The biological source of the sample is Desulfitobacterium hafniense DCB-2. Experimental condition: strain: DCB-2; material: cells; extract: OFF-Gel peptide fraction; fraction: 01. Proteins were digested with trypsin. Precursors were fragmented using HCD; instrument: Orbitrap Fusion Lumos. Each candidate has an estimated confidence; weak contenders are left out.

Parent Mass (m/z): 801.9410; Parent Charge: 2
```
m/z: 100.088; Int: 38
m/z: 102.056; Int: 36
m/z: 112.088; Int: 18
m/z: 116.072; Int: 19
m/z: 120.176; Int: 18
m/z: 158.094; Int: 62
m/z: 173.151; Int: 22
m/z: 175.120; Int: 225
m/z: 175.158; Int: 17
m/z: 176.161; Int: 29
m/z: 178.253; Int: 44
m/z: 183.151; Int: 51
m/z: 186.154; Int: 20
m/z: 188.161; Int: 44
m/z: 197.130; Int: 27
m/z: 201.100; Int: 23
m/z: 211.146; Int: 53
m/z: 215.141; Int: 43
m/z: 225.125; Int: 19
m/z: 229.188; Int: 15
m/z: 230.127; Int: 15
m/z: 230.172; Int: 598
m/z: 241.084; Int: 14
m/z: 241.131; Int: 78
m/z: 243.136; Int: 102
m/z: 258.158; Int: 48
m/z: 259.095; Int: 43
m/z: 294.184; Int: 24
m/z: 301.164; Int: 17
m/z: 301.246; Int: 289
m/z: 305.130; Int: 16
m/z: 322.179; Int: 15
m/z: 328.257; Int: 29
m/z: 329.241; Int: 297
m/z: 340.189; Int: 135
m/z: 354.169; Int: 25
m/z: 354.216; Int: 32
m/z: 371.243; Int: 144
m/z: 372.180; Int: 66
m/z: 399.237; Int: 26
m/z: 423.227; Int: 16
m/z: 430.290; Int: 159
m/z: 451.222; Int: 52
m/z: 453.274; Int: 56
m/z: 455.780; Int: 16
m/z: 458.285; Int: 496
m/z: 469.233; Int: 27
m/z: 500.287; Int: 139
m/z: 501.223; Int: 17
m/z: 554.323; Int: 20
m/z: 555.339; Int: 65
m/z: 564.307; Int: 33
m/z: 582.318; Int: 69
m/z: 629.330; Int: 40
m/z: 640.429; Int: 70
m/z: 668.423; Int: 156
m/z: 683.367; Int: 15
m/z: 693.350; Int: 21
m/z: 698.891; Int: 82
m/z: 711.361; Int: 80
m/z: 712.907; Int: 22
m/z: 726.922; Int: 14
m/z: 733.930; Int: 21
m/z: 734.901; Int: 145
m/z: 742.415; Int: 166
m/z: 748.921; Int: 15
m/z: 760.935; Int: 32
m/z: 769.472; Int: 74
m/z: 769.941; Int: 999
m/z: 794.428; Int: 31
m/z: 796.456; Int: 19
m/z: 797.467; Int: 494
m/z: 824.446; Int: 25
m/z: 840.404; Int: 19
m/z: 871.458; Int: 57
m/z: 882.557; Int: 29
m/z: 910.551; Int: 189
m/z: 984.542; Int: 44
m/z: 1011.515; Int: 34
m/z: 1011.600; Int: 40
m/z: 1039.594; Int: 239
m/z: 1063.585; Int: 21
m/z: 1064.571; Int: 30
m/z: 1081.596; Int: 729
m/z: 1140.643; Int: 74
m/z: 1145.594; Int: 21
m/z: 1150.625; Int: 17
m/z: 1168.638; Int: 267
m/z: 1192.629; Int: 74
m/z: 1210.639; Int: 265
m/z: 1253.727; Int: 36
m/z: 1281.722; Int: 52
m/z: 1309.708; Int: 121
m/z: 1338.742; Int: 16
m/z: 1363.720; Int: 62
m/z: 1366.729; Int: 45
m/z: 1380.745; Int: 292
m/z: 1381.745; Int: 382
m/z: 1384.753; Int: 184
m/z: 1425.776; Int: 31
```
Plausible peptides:
* [+229.1629]-VEPLELEELM[+15.9949]R, 0.99
Modified residues: a TMT 6/10/11-plex tag on the N-terminus and oxidation on M10; Elemental formula: C67[13C]4H120N15[15N]O23S; Theoretical neutral mass: 1601.8537 Da; Explained intensity: 72%; Source protein: phosphoribosylaminoimidazolesuccinocarboxamide synthase (Dhaf_0799, B8FWX6); Location: 216-226
Annotated peaks:
E immonium 102.06
R-17 immonium 112.09
y1-17 158.09
y1 175.12
whole tag 230.17
y2-64 258.16
a1 301.25
y2-17 305.13
int. EPL-18 322.18
b1 329.24
int. EPL 340.19
int. ELE-18 354.17
y3-64 371.24
int. ELE 372.18
a2 430.29
int. PLEL 453.27
b2 458.29
int. EPLE 469.23
y4-64 500.29
int. ELEE 501.22
b3 555.34
int. PLELE 582.32
y5-64 629.33
a4 640.43
b4 668.42
int. PLELEE 711.36
y6-64 742.42
a5 769.47
parent-64(2+) 769.94
b5 797.47
y7-64 871.46
a6 882.56
b6 910.55
y8-64 984.54
a7 1011.60
b7 1039.59
y9-64 1081.60
a8 1140.64
y9 1145.59
b8-18 1150.63
b8 1168.64
y10-64 1210.64
a9 1253.73
b9 1281.72